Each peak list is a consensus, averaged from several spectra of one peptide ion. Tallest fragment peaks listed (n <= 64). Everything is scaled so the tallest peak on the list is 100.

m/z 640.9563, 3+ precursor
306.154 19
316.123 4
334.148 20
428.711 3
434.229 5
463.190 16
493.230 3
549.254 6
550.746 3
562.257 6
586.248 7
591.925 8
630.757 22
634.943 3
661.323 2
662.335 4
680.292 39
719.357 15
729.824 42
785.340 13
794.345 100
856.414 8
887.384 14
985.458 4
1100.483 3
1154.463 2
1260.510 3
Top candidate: FWEVVC(cam)DEHGIDTTGR
Confidence: 0.99
Not ruled out: nothing close
PTMs: carbamidomethylation on C6 | Bond coverage: 12 of 15
Fragment matches:
306.154 19 a2
316.123 4 int(WE)
334.148 20 b2
428.711 3 y8(2+)
434.229 5 y4
463.190 16 b3
493.230 3 y9(2+)
549.254 6 y5
550.746 3 y10(2+)
562.257 6 b4
586.248 7 ?
591.925 8 y15(3+)
630.757 22 y11(2+)
634.943 3 p-H2O(3+)
661.323 2 b5
662.335 4 y6
680.292 39 y12(2+)
719.357 15 y7
729.824 42 y13(2+)
785.340 13 y14-H2O(2+)
794.345 100 y14(2+)
856.414 8 y8
887.384 14 y15(2+)
985.458 4 y9
1100.483 3 y10
1154.463 2 ?
1260.510 3 y11

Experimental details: Sample species: Zea mays. These are CID spectra.